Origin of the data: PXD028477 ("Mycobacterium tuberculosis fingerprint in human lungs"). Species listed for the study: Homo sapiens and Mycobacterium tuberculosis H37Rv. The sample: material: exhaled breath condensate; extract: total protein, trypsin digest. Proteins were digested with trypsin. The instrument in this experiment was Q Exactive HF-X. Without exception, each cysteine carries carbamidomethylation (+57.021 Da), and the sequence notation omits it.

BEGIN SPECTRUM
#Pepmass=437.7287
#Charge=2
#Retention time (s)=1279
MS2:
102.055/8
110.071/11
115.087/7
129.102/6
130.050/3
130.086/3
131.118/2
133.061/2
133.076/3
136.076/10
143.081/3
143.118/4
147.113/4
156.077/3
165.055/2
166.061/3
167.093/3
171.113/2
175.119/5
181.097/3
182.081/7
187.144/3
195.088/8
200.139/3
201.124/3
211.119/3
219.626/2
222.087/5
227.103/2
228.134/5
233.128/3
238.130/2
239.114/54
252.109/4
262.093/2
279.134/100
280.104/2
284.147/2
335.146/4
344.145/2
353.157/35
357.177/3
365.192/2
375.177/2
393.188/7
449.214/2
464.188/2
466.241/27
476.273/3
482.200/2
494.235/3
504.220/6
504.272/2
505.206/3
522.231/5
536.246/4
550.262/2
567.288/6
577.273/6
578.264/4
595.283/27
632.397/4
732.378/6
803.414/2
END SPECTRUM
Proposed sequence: AADIDLEK [toss-up, 60%]; or something unlisted [toss-up, 40%]
Neutral mass: 873.443 Da
Annotation: 147.113 [y1], 504.272 [y4], 732.378 [y6], 803.414 [y7], 143.081 [b2], 129.102 [y1-H2O], 130.086 [y1-NH3], 115.087 [a2], 102.055 [imm E]